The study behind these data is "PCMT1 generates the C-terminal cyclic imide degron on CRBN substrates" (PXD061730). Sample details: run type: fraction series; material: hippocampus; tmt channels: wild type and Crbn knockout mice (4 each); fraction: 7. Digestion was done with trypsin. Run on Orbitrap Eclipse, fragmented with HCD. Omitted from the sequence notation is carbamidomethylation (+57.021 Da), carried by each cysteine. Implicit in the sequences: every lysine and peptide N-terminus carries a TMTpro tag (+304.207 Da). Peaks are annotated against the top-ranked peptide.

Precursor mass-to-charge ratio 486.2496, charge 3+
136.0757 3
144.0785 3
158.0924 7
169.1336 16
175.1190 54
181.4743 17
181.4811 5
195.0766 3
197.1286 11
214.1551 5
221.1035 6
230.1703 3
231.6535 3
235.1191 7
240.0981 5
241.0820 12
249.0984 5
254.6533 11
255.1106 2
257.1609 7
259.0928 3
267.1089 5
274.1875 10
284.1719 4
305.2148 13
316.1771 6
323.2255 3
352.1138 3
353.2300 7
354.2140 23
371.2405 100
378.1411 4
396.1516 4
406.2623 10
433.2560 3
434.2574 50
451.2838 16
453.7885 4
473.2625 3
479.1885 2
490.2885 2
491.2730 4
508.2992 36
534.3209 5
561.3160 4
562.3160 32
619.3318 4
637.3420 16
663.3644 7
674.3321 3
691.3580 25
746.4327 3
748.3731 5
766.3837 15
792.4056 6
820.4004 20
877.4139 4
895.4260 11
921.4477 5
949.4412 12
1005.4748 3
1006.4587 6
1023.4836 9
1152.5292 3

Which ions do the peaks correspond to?
175.1190: y1 +R, 274.1875: y2 +V, 371.2405: y3 +P, 508.2992: y4 +H, 254.6533: y4^2, 637.3420: y5 +E, 766.3837: y6 +E, 895.4260: y7 +E, 1023.4836: y8 +Q, 434.2574: b1 +E, 562.3160: b2 +Q, 691.3580: b3 +E, 820.4004: b4 +E, 949.4412: b5 +E, 158.0924: y1-NH3, 257.1609: y2-NH3, 353.2300: y3-H2O, 354.2140: y3-NH3, 490.2885: y4-H2O, 491.2730: y4-NH3, 619.3318: y5-H2O, 748.3731: y6-H2O, 877.4139: y7-H2O, 1005.4748: y8-H2O, 1006.4587: y8-NH3, 674.3321: b3-NH3, 406.2623: a1, 534.3209: a2, 663.3644: a3, 792.4056: a4, 921.4477: a5, 169.1336: int(PV-CO), 197.1286: int(PV), 235.1191: int(HP), 241.0820: int(EE-H2O), 249.0984: int(EH-H2O), 259.0928: int(EE), 267.1089: int(EH), 378.1411: int(EEH-H2O), 396.1516: int(EEH), 305.2148: whole tag

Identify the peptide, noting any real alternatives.
EQEEEHPVR, probability 99%

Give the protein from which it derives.
Bifunctional apoptosis regulator (Bfar, Q8R079, Mus musculus), residues 13 to 21.

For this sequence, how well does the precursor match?
The m/z should be 486.2499 in theory, so the error is -0.6 ppm.

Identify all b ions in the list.
b1, b2, b3, b4 and b5.

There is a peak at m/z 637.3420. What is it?
Peak m/z 637.3420 -> y5: the last 5 residues (EHPVR), charge 1+.